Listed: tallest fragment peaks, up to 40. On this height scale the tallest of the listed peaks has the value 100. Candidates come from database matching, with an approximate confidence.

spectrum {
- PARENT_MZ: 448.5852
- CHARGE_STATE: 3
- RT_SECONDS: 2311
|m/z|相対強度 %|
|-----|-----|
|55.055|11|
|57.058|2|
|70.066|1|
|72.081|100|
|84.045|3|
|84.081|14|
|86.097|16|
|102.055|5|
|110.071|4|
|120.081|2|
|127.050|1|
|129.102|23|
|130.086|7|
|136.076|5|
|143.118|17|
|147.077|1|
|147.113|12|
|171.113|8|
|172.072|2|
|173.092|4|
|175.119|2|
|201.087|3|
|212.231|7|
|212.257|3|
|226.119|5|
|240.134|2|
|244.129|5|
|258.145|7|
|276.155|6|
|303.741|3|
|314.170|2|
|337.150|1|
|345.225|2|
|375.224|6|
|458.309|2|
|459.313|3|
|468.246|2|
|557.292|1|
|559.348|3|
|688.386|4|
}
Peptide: VAEDKIEAIVEK (secure, 99%)
Molecular formula: C59H102N14O21
Monoisotopic mass: 1342.7344 Da
Precursor mass error: -0.5 ppm
Share of listed intensity explained: 80%
Bond coverage: 6 of 11
Taxon: Fructobacillus tropaeoli
Precursor neutral mass: 1342.734 Da
Order not fixed by the main ion series: V1-A2, E3-I6, A8-I9
Assignments:
72.08,immonium V
129.10,y1-H2O+
143.12,a2+
86.10,immonium L/I
84.08,immonium K-NH3
147.11,y1+
171.11,b2+
258.15,y2-H2O+
130.09,y1-NH3+
375.22,y3+
276.16,y2+
102.06,immonium E
244.13,int. DK
173.09,int. AE-CO
688.39,y6+
201.09,int. AE
559.35,y5+
84.05,immonium E-H2O
314.17,int. IEA

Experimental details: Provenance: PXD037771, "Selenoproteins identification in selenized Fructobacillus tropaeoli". Organism of origin: Fructobacillus tropaeoli. Experimental condition: strain: CRL 2034; material: cell-free extract; medium: MRSf; time: 24 h growth; extract: size-exclusion chromatography selenium peak fraction, trypsin digest. Digestion of the proteins employed trypsin. The instrument was Q Exactive HF, and the fragmentation method was HCD.